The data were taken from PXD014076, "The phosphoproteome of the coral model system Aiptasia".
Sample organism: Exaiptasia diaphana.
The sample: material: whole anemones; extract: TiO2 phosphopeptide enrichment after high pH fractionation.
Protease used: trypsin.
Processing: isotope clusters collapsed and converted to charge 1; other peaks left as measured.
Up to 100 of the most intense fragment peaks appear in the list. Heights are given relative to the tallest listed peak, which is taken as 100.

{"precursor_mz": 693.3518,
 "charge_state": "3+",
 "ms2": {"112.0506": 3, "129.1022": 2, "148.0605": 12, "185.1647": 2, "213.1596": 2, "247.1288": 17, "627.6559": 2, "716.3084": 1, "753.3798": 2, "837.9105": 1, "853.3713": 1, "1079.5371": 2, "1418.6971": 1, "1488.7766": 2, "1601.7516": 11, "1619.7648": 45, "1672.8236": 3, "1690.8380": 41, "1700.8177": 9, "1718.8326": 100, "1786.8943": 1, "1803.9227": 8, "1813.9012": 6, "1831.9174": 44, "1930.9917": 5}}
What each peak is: y1 148.06 | VI-CO internal 185.16 | VI internal 213.16 | y2 247.13 | b6 716.31 | b7 853.37 | b9 1079.54 | b12 1418.70 | b14-H2O 1601.75 | b14 1619.76 | a15 1690.84 | b15-H2O 1700.82 | b15 1718.83 | a16 1803.92 | b16-H2O 1813.90 | b16 1831.92 | b17 1930.99
Leading candidate: DDKIEDHIITHTSNVIVE
Reliability: 99%
Other possibilities: none close
Molecular formula: C89H144N24O33 | Calculated mass: 2077.0328 Da | Error: +0.4 ppm | Explained intensity: 95%